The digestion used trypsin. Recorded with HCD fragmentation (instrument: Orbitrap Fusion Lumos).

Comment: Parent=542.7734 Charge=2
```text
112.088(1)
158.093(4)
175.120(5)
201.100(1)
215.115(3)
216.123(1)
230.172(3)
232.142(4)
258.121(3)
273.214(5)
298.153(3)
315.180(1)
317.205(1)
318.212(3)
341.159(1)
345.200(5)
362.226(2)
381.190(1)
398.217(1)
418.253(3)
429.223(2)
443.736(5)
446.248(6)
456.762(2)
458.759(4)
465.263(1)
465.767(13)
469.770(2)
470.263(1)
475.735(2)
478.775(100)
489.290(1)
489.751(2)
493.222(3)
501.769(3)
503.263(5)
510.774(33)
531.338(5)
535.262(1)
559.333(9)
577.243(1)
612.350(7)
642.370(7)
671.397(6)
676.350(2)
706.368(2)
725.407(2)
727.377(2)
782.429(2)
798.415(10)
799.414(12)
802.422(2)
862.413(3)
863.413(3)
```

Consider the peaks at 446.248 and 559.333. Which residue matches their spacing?
The residue matching the gap of 113.085 is leucine or isoleucine (L/I), residue mass 113.084.

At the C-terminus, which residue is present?
Residue: arginine (R).

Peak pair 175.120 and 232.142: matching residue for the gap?
Gap: 57.022 | Match: glycine (G) | Residue mass: 57.021

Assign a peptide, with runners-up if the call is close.
(+229.16)-DTLM(+15.99)M(+15.99)GR [99%]

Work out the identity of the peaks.
175.120 (y1); 232.142 (y2); 345.200 (b1); 446.248 (b2); 559.333 (b3); 706.368 (b4); 158.093 (y1-NH3); 215.115 (y2-NH3); 315.180 (y3-CH4SO); 676.350 (y6-CH4SO); 642.370 (b4-CH4SO); 317.205 (a1); 418.253 (a2); 531.338 (a3); 510.774 (p-CH4SO(2+)); 112.088 (immonium R-NH3); 230.172 (tag ion)

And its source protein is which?
Adenylosuccinate lyase (Dhaf_1473, B8FP00), residues 133 to 139.

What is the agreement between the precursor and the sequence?
Error +6.2 ppm vs. calculated m/z 542.7701.